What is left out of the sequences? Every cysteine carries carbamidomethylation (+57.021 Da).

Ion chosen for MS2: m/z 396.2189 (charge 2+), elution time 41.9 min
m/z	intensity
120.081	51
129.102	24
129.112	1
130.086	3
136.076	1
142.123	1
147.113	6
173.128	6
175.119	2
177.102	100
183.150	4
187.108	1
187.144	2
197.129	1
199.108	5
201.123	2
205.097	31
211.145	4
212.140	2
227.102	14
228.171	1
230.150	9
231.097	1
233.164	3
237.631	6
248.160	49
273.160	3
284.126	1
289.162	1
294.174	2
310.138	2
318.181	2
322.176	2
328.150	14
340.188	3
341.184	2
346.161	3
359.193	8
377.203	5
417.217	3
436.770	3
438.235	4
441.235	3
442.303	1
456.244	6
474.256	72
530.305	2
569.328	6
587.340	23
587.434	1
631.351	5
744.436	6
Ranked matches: {"GFLPETK": "almost certain"}
Modified residues: none | Mass error: +0.9 ppm | Explained intensity: 88% | Cleavages seen: 5 of 6 | Taxon: Mus musculus | Observed mass: 790.423 Da | Order not fixed by the main ion series: G1-F2
What each peak is: [(177.102, "a2"), (474.256, "y4"), (120.081, "immonium F"), (248.160, "y2"), (205.097, "b2"), (129.102, "y1-H2O"), (587.340, "y5"), (227.102, "internal PE"), (328.150, "internal PET"), (230.150, "y2-H2O"), (359.193, "y3-H2O"), (456.244, "y4-H2O"), (569.328, "y5-H2O"), (147.113, "y1"), (237.631, "y4++"), (377.203, "y3"), (199.108, "internal PE-CO"), (211.145, "internal LP"), (183.150, "internal LP-CO"), (340.188, "internal LPE"), (130.086, "y1-NH3"), (441.235, "internal LPET"), (318.181, "b3"), (294.174, "y5++"), (322.176, "internal LPE-H2O"), (310.138, "internal PET-H2O"), (231.097, "internal ET")]

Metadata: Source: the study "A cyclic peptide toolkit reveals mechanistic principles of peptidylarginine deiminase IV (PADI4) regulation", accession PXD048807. Derived from Mus musculus. The sample: strain: E14 mouse embryonic stem cells; material: cell lysate; genotype: stable expression of human PADI4; extract: cyclic peptide pull-down. Digestion was done with trypsin. The instrument in this experiment was Q Exactive; ions were fragmented by HCD.